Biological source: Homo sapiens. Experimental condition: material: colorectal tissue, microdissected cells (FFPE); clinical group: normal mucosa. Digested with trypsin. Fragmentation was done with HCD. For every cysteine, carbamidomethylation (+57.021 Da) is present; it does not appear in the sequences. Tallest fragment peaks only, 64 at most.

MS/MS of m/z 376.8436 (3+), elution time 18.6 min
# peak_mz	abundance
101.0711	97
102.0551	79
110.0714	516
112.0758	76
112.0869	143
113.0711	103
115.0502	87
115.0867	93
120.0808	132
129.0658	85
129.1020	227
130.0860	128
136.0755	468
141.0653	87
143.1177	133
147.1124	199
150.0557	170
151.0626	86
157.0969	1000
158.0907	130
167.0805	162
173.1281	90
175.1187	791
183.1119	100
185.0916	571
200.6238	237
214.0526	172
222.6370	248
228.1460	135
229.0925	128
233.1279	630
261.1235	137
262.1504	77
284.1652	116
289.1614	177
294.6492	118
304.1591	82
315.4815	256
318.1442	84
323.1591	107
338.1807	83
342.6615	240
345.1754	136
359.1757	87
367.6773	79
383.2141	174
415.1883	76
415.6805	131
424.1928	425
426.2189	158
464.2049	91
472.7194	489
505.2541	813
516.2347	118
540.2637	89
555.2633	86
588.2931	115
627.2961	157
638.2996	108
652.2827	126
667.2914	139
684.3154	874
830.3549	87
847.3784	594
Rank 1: PSPYGSNHNR
How sure: almost certain, 99%
Elemental formula: C47H69N17O16
Calculated monoisotopic mass: 1127.5108 Da
Mass error: -1.6 ppm
Intensity explained: 63%
Species: Homo sapiens
Order not fixed by the main ion series: none
Marked peaks: 175.1187 (y(1)) | 289.1614 (y(2)) | 426.2189 (y(3)) | 540.2637 (y(4)) | 627.2961 (y(5)) | 684.3154 (y(6)) | 342.6615 (y(6)(2+)) | 847.3784 (y(7)) | 424.1928 (y(7)(2+)) | 472.7194 (y(8)(2+)) | 315.4815 (y(8)(3+)) | 516.2347 (y(9)(2+)) | 185.0916 (b(2)) | 158.0907 (y(1)-NH3) | 667.2914 (y(6)-NH3) | 830.3549 (y(7)-NH3) | 415.1883 (y(7)-H2O(2+)) | 415.6805 (y(7)-NH3(2+)) | 464.2049 (y(8)-NH3(2+)) | 167.0805 (b(2)-H2O) | 157.0969 (a(2)) | 233.1279 (int. PY-CO) | 261.1235 (int. PY) | 318.1442 (int. PYG) | 110.0714 (imm(H)) | 112.0869 (imm(R-NH3)) | 136.0755 (imm(Y))